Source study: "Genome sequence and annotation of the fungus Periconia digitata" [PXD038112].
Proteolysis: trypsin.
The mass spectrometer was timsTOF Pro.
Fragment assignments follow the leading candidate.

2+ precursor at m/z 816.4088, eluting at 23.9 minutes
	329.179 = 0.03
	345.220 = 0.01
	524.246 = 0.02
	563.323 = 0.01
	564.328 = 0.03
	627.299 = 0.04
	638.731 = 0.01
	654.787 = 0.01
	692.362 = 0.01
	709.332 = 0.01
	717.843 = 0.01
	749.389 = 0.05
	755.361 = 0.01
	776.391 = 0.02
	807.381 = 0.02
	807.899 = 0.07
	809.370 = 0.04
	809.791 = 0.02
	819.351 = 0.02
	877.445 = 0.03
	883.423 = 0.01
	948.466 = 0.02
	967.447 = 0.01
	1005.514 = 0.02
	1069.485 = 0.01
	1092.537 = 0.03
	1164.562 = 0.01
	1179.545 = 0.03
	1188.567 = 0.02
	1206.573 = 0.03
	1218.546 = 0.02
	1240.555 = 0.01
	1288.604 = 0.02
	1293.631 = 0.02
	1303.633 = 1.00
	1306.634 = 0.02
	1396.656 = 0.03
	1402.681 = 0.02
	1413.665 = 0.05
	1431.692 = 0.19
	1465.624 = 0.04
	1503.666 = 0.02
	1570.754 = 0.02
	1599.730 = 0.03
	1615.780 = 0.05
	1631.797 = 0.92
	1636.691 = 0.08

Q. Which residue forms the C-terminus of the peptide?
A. Residue: arginine (R).

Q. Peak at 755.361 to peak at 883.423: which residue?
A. Peak-to-peak difference 128.062; matches glutamine (Q), residue mass 128.059.

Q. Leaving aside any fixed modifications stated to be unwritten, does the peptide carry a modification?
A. No, nothing to report.

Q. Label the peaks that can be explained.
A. 329.18 (b3) | 345.22 (y3) | 563.32 (y5) | 627.30 (b6) | 692.36 (y6) | 749.39 (y7) | 755.36 (b8) | 807.90 (precursor-NH3 2+) | 877.45 (y8) | 883.42 (b9) | 948.47 (y9) | 1005.51 (y10) | 1069.49 (b11) | 1092.54 (y11) | 1188.57 (y12-H2O) | 1206.57 (y12) | 1303.63 (y13) | 1413.67 (y14-H2O) | 1431.69 (y14) | 1631.80 (precursor)

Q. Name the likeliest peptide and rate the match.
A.
  SLQPNSGAQGEFAGLR, 0.99

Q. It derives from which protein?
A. Glycine cleavage system P protein (PDIGIT_LOCUS13125, A0A9W4UR72), residues 669 to 684.